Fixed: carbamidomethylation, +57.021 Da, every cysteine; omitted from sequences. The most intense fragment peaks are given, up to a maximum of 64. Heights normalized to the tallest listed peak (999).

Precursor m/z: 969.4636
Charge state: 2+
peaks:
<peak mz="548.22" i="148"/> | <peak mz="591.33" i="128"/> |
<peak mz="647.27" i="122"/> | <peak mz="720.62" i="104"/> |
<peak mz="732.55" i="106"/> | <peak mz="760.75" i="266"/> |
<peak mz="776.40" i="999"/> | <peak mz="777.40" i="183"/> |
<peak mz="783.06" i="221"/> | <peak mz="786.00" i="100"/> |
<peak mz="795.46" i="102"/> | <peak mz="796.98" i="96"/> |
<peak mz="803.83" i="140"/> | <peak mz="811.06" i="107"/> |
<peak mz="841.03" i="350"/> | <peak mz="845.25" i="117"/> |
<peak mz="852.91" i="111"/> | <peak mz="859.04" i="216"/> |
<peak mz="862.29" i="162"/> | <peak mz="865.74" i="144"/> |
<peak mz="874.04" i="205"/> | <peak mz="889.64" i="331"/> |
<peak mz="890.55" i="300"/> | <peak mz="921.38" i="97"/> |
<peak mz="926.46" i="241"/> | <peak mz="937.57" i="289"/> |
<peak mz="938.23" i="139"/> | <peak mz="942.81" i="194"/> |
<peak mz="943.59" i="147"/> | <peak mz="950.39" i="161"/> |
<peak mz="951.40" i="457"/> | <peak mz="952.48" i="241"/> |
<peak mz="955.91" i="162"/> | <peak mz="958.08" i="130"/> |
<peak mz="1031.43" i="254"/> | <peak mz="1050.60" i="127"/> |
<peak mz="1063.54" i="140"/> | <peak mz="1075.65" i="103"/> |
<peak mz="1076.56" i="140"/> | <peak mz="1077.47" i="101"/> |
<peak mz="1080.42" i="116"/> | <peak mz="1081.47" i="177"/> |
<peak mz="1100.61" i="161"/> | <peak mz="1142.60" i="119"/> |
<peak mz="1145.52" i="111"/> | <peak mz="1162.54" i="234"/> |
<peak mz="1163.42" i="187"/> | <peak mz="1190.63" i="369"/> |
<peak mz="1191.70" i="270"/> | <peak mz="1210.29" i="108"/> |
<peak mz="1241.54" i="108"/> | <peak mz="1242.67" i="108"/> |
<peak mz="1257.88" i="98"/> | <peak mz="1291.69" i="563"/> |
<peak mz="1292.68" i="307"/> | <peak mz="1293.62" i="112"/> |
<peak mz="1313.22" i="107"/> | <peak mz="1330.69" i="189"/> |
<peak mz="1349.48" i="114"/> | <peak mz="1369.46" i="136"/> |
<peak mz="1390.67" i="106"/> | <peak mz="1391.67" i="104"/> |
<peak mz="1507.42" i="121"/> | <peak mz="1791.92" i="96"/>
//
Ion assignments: 548.22 b5, 647.27 b6, 776.40 y7, 777.40 y7 isotope, 889.64 y8, 950.39 b9, 1031.43 b10-H2O, 1075.65 y10, 1162.54 b11, 1163.42 b11 isotope, 1190.63 y11, 1191.70 y11 isotope, 1291.69 y12, 1292.68 y12 isotope, 1330.69 b13-H2O, 1390.67 y13, 1391.67 y13 isotope, 1791.92 b17
Peptide matches:
#1 VM(+15.99)DADVTDSVIGEGCIIK (90%)
Elemental formula: C80H136N20O31S2
Theoretical neutral mass: 1936.9122 Da
Mass error: +0.2 ppm
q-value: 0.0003
Protein: Glucose-1-phosphate adenylyltransferase (KP509_23G080200, A0A8T2S420)
Protein's organism: Ceratopteris richardii
Measured neutral mass: 1936.913 Da

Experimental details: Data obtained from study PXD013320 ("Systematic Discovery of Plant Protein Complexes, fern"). Organism(s): Ceratopteris richardii. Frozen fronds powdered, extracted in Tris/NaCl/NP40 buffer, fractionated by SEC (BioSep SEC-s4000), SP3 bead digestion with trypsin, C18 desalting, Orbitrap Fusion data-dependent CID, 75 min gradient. Experimental condition: run type: fraction series; material: frond extract; extract: native extract, size exclusion chromatography. Digest: trypsin. Recorded on Orbitrap Fusion. Low-resolution MS/MS; allow 0.5 m/z on fragment masses.